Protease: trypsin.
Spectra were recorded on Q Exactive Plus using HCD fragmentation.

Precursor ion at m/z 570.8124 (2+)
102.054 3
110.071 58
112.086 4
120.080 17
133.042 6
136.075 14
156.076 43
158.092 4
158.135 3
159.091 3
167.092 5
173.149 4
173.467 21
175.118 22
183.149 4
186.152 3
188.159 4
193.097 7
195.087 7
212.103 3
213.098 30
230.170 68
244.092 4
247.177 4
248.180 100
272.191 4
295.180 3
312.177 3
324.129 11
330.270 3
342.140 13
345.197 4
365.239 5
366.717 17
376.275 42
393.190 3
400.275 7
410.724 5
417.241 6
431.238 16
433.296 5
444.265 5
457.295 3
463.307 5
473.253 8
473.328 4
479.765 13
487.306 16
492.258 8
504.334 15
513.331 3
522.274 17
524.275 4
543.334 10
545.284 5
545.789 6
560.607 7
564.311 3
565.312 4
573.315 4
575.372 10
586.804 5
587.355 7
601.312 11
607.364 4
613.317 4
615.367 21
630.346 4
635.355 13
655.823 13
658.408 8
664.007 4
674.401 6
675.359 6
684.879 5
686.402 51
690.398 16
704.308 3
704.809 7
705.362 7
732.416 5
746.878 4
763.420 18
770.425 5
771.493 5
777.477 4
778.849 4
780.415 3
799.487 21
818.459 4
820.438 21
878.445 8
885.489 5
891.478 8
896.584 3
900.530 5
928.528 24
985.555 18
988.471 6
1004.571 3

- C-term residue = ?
  Histidine (H).

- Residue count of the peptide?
  Its length is 9 residues.

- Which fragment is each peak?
  y1 (156.08) | y2 (213.10) | y3 (342.14) | b2 (400.28) | b3 (487.31) | b4 (615.37) | b5 (686.40) | b6 (799.49) | b7 (928.53) | b8 (985.56) | y2-H2O (195.09) | y3-H2O (324.13) | a5 (658.41) | a6 (771.49) | a7 (900.53) | immonium E (102.05) | immonium H (110.07) | whole tag (230.17)

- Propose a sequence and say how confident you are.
  (+229.16)-GISQAIEGH - firm, 99%